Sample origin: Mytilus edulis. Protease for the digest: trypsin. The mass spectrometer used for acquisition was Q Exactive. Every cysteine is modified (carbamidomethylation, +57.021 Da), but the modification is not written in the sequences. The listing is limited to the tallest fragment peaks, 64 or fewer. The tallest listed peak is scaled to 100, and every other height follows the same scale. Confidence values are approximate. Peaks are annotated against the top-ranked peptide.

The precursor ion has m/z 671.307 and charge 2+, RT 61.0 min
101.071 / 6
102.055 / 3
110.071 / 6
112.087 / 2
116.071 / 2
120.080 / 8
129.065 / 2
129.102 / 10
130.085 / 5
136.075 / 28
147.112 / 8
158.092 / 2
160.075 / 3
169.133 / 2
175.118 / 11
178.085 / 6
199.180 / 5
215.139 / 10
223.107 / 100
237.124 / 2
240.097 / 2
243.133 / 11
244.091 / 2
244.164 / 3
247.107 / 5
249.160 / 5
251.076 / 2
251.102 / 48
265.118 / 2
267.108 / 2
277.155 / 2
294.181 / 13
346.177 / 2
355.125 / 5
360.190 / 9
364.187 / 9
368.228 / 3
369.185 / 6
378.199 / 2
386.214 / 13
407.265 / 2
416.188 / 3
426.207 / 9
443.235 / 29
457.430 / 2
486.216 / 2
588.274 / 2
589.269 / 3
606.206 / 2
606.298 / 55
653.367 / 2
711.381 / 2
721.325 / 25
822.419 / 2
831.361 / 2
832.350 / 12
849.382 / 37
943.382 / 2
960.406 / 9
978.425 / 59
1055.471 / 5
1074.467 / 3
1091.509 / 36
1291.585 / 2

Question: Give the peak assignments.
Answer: 175.118 y1, 386.214 y3, 443.235 y4, 606.298 y5, 721.325 y6, 849.382 y7, 978.425 y8, 1091.509 y9, 251.102 b2, 364.187 b3, 158.092 y1-NH3, 369.185 y3-NH3, 426.207 y4-NH3, 589.269 y5-NH3, 832.350 y7-NH3, 416.188 y7-H2O++, 960.406 y8-H2O, 346.177 b3-H2O, 223.107 a2, 215.139 LE-CO internal, 243.133 LE internal, 244.091 QD internal, 249.160 YL-CO internal, 277.155 YL internal, 486.216 LEQD internal, 101.071 imm. Q, 102.055 imm. E, 112.087 imm. R-NH3, 136.075 imm. Y

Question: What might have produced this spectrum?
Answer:
1) SYLEQDYGPNR (near certain, 99%)

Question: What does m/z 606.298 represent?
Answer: The ion y5 gives the peak at m/z 606.298; it corresponds to the last 5 residues (YGPNR), charge 1+.

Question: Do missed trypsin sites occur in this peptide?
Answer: Count: 0.

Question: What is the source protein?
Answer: Glucosidase 2 subunit beta (MEDL_37522, A0A8S3SXE6), residues 403 to 413.

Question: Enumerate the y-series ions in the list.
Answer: y1, y3, y4, y5, y6, y7, y8 and y9.